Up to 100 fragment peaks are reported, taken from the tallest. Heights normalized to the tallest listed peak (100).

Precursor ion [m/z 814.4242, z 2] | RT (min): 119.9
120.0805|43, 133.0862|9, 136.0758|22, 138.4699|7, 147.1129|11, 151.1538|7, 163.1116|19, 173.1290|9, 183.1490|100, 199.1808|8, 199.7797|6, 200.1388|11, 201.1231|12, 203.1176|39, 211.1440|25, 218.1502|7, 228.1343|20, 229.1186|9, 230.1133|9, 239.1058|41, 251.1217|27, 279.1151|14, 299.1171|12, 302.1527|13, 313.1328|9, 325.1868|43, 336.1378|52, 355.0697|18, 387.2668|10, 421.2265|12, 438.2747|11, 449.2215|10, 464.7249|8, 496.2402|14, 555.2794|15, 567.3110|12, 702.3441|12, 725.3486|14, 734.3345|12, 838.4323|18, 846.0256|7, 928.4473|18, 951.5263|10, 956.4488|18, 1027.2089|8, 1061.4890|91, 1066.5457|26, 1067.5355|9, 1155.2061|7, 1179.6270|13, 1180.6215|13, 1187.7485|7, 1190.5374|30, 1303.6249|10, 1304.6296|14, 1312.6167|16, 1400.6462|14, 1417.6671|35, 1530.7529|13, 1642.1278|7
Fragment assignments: y1+ +K at 147.1129, y2+ +A at 218.1502, y4+ +YD at 496.2402, y6+ +TQ at 725.3486, y7+ +L at 838.4323, y9+ +DI at 1066.5457, y10+ +I at 1179.6270, b2+ +FM at 279.1151, b3+ +G at 336.1378, b4+ +L at 449.2215, y2-H2O+ at 200.1388, y2-NH3+ at 201.1231, a2+ at 251.1217, a4+ at 421.2265, int MGL at 302.1527, imm F at 120.0805, imm Y at 136.0758, y10+ M+1 at 1180.6215
Leading candidate: FMGLIDILTQYDAK
Confidence: 99%
Competing matches: none in contention
Modified residues: none | Elemental formula: C75H118N16O22S | Precursor mass error: +0.7 ppm | Backbone bonds with an ion: 9 of 13 | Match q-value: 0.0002 | Precursor neutral mass: 1626.834 Da

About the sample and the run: The sample material stems from Homo sapiens. Recorded for this sample: strain: SMS-CTR; material: rhabdomyosarcoma cell line; genotype: HRAS Q61K mutant; extract: multiplexed kinase inhibitor bead enrichment. The protease used was trypsin. Acquired on Q Exactive HF with HCD.